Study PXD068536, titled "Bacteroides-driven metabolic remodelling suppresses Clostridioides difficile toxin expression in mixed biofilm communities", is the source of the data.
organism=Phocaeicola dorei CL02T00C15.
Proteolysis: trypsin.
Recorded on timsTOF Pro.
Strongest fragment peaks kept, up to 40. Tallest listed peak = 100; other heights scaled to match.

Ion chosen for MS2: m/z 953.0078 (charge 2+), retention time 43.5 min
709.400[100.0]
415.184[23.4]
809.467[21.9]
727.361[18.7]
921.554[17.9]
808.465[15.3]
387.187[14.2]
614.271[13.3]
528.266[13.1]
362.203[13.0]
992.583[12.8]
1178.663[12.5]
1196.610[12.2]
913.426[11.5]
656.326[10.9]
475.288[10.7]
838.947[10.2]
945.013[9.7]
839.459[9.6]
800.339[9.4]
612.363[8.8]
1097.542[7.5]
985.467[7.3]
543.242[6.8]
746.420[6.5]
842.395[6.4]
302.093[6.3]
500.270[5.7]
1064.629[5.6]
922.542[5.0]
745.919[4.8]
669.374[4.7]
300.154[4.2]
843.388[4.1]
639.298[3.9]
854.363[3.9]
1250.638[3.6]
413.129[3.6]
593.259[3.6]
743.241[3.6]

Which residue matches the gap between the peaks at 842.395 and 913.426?
Spacing 71.031 -> alanine (A), residue mass 71.037.

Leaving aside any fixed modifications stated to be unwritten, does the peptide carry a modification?
None to report.

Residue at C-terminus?
K, that is, lysine.

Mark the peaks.
362.203 y4
475.288 y5 +I
709.400 y7 +PH
808.465 y8 +V
921.554 y9 +L
992.583 y10 +A
1178.663 y12 +DA
745.919 y15++ +LQA
838.947 y17++ +GE
415.184 b4
528.266 b5 +L
656.326 b6 +Q
727.361 b7 +A
842.395 b8 +D
913.426 b9 +A
1097.542 b11 +AL
1196.610 b12 +V
639.298 b6-NH3
387.187 a4
500.270 a5
300.154 int(GEL)
746.420 y15++ iso1

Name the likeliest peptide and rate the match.
1. IDGELQADAALVPHIGASK (prob. 99%)

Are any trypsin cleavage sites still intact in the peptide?
Zero.

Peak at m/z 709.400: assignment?
Peak m/z 709.400 -> y7: the last 7 residues (PHIGASK), charge 1+.